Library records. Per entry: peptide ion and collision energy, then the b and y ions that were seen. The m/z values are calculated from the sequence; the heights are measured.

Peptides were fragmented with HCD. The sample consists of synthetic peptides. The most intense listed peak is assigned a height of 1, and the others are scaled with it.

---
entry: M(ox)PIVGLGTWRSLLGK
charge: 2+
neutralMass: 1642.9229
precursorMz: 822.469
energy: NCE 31
MZ: [147.113,204.134,245.095,317.218,358.180,457.248,514.269,594.348,627.353,643.883,664.363,700.425,748.951,859.515,960.562,1017.584,1130.668,1187.690,1286.758,1327.719,1399.842,1440.803]
height: [0.10,0.19,0.31,0.13,0.52,0.26,0.10,0.03,0.04,0.11,0.03,0.09,0.11,0.04,0.08,0.49,0.14,1.00,0.60,0.02,0.10,0.03]
ann: ["y_1","y_2","b_2","y_3","b_3","b_4","b_5","y_11(2+)","b_6","y_12(2+)","b_12(2+)","y_13(2+)","y_14(2+)","y_7","y_8","y_9","y_10","y_11","y_12","b_12","y_13","b_13"]

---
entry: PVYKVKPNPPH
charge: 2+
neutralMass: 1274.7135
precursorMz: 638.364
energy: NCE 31
MZ: [156.077,197.128,253.130,350.182,360.192,488.287,540.303,561.278,587.355,689.373,715.450,788.441,916.536,1079.600]
height: [0.51,0.45,0.13,1.00,0.18,0.27,0.48,0.26,0.27,0.18,0.17,0.32,0.16,0.41]
ann: ["y_1","b_2","y_2","y_3","b_3","b_4","y_9(2+)","y_5","b_5","y_6","b_6","y_7","y_8","y_9"]

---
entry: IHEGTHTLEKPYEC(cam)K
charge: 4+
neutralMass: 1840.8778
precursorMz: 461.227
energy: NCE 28
MZ: [147.113,251.150,307.143,338.164,348.655,380.193,388.688,389.862,412.702,415.219,435.548,436.186,437.214,445.230,469.231,477.223,488.238,509.751,512.588,531.252,533.766,538.262,565.931,573.799,576.939,584.289,599.249,652.819,675.321,696.302,703.343,731.853,776.369,796.375,824.397,953.440,1018.495,1066.524]
height: [0.08,0.48,0.28,0.14,0.49,0.10,0.12,0.02,0.05,0.05,0.09,0.07,0.02,0.04,0.05,0.07,0.10,0.07,0.03,0.30,0.20,0.12,0.09,0.07,1.00,0.45,0.17,0.03,0.02,0.47,0.03,0.05,0.03,0.05,0.07,0.06,0.01,0.02]
ann: ["y_1","b_2","y_2","b_6(2+)","y_5(2+)","b_3","b_7(2+)","y_9(3+)","y_6(2+)","b_11(3+)","y_10(3+)","y_3","b_4","b_8(2+)","y_11(3+)","y_7(2+)","y_12(3+)","b_9(2+)","b_13(3+)","y_13(3+)","y_8(2+)","b_5","b_14(3+)","b_10(2+)","y_14(3+)","y_9(2+)","y_4","y_10(2+)","b_6","y_5","y_11(2+)","y_12(2+)","b_7","y_13(2+)","y_6","y_7","b_9","y_8"]

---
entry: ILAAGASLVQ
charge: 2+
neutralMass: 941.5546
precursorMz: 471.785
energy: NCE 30
MZ: [147.076,227.175,246.145,298.213,369.250,574.320,645.357,697.424,716.394,796.493,829.478]
height: [0.38,0.53,0.05,0.07,0.02,0.06,0.16,0.10,1.00,0.17,0.14]
ann: ["y_1","b_2","y_2","b_3","b_4","y_6","y_7","b_8","y_8","b_9","y_9"]

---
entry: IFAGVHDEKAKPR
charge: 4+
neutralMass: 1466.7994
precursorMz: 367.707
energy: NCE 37
MZ: [175.119,272.172,300.203,327.514,400.267,422.238,471.304,490.767,540.301,568.812,599.399,604.331,728.441,843.468,980.527]
height: [1.00,0.71,0.13,0.16,0.31,0.15,0.87,0.76,0.09,0.13,0.39,0.09,0.59,0.85,0.14]
ann: ["y_1","y_2","y_5(2+)","y_8(3+)","y_3","y_7(2+)","y_4","y_8(2+)","y_9(2+)","y_10(2+)","y_5","y_11(2+)","y_6","y_7","y_8"]

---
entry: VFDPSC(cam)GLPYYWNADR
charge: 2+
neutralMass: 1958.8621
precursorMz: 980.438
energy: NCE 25
MZ: [175.119,247.144,290.146,361.183,362.171,475.226,546.256,661.305,706.286,707.814,751.330,763.308,799.856,824.369,857.370,876.392,930.904,987.432,1084.485,1136.508,1197.569,1254.590,1299.571,1414.621,1485.651,1501.653,1598.706,1599.694,1713.733]
height: [0.03,0.04,0.02,0.03,0.10,0.09,0.02,0.14,0.06,0.02,0.01,0.05,0.85,0.09,0.25,0.45,0.02,0.03,1.00,0.03,0.06,0.14,0.03,0.05,0.01,0.02,0.05,0.03,0.01]
ann: ["y_1","b_2","y_2","y_3","b_3","y_4","b_5","y_5","b_6","y_11(2+)","y_12(2+)","b_7","y_13(2+)","y_6","y_14(2+)","b_8","y_15(2+)","y_7","y_8","b_10","y_9","y_10","b_11","y_11","b_12","y_12","y_13","b_13","y_14"]

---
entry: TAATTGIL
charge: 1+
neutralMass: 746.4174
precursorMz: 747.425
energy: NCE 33
MZ: [173.092,244.129,245.186,345.177,403.255,446.225,503.246,616.330]
height: [1.00,0.93,0.22,0.50,0.13,0.24,0.80,0.39]
ann: ["b_2","b_3","y_2","b_4","y_4","b_5","b_6","b_7"]

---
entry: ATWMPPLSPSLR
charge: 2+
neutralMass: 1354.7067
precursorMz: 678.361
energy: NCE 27
MZ: [175.119,359.171,385.232,433.758,472.288,490.212,499.279,559.320,769.457,866.509,997.550]
height: [0.01,0.26,0.03,0.67,0.03,0.04,0.03,0.02,0.10,1.00,0.08]
ann: ["y_1","b_3","y_7(2+)","y_8(2+)","y_4","b_4","y_9(2+)","y_5","y_7","y_8","y_9"]

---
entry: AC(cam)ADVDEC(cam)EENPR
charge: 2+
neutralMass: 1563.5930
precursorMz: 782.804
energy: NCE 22
MZ: [175.119,232.075,272.172,303.112,386.215,418.139,515.257,517.208,574.238,632.234,644.300,667.270,747.285,761.277,804.331,921.308,933.373,1048.400,1050.350,1147.468,1179.393,1262.495,1293.436,1333.532]
height: [0.03,0.69,0.69,0.30,0.35,0.44,0.16,0.56,0.02,0.20,0.18,0.20,0.20,0.15,0.38,0.05,0.28,1.00,0.06,0.26,0.11,0.35,0.18,0.48]
ann: ["y_1","b_2","y_2","b_3","y_3","b_4","y_4","b_5","y_9(2+)","b_6","y_5","y_11(2+)","y_12(2+)","b_7","y_6","b_8","y_7","y_8","b_9","y_9","b_10","y_10","b_11","y_11"]

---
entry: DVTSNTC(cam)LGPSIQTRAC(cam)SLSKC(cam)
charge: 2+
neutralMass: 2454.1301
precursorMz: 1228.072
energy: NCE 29
MZ: [316.150,394.175,618.273,919.440,969.963,981.460,1026.985,1070.501,1082.508,1121.025,1170.559,1210.567,1507.736,1564.757,1677.841]
height: [0.12,0.38,0.25,0.25,0.38,0.12,0.12,0.38,0.12,0.38,0.38,0.62,0.50,1.00,0.25]
ann: ["b_3","y_3","b_6","y_16(2+)","y_17(2+)","y_8","y_18(2+)","y_19(2+)","y_9","y_20(2+)","y_21(2+)","y_10","y_13","y_14","y_15"]

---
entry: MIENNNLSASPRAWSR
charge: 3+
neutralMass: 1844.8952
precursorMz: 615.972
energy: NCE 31
MZ: [175.119,245.132,374.174,386.714,430.230,465.749,509.265,565.807,622.828,679.850,736.871,792.883,801.393,857.935,859.453]
height: [0.05,0.11,0.01,0.01,0.02,0.03,0.16,0.10,0.12,0.14,0.76,0.26,1.00,0.14,0.06]
ann: ["y_1","b_2","b_3","y_6(2+)","y_7(2+)","y_8(2+)","y_9(2+)","y_10(2+)","y_11(2+)","y_12(2+)","y_13(2+)","b_14(2+)","y_14(2+)","y_15(2+)","y_7"]

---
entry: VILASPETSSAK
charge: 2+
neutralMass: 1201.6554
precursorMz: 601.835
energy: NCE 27
MZ: [213.160,326.244,360.182,392.214,397.281,403.698,484.313,493.262,495.759,552.301,622.304,719.357,806.389,877.426,990.510,1103.594]
height: [0.71,0.24,0.05,0.02,0.07,0.09,0.03,0.03,0.07,0.02,0.02,0.46,0.52,0.58,1.00,0.02]
ann: ["b_2","b_3","y_7(2+)","y_4","b_4","y_8(2+)","b_5","y_5","y_10(2+)","y_11(2+)","y_6","y_7","y_8","y_9","y_10","y_11"]